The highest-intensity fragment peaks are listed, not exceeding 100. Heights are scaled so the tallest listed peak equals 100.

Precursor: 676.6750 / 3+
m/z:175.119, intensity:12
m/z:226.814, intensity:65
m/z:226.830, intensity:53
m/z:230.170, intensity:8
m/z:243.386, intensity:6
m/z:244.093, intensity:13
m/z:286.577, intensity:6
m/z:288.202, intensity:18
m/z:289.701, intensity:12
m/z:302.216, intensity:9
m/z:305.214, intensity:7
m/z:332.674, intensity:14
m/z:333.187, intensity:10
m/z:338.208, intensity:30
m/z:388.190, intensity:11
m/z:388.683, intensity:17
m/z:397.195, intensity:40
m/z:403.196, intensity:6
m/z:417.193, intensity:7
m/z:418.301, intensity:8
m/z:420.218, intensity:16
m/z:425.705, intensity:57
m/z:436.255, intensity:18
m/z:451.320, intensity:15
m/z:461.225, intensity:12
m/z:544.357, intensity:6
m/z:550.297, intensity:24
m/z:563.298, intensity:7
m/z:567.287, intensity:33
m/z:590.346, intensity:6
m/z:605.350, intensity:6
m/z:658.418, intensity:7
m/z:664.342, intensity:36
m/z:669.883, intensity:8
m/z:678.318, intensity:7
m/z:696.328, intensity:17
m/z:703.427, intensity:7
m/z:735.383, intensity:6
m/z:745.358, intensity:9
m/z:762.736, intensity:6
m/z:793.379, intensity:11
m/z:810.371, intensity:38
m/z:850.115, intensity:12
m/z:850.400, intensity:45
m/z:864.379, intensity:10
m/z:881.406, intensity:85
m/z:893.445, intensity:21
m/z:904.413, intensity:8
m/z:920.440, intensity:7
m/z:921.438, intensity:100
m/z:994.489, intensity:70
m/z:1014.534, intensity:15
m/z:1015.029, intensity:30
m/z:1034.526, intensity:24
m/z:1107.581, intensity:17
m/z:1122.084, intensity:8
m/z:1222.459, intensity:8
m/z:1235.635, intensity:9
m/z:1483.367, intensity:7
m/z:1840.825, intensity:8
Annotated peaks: y(1) (175.119) | y(3) (333.187) | y(4) (420.218) | y(5) (567.287) | y(6) (696.328) | y(7) (810.371) | y(8) (881.406) | y(9) (994.489) | y(10) (1107.581) | y(12) (1235.635) | b(1) (436.255) | b(2) (550.297) | b(3) (664.342) | b(4) (793.379) | b(5) (850.400) | b(6) (921.438) | b(7) (1034.526) | y(4)-NH3 (403.196) | y(6)-H2O (678.318) | y(8)-NH3 (864.379) | b(6)-NH3 (904.413) | a(6) (893.445) | NE internal (244.093) | whole tag (305.214)
Call: (tmtpro)-MNNEGAILANEFSASR [secure]
Mods: a TMTpro tag on the N-terminus; Matched intensity: 54%; Neutral mass: 2027.003 Da

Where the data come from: Protease: trypsin. The instrument was Orbitrap Fusion Lumos.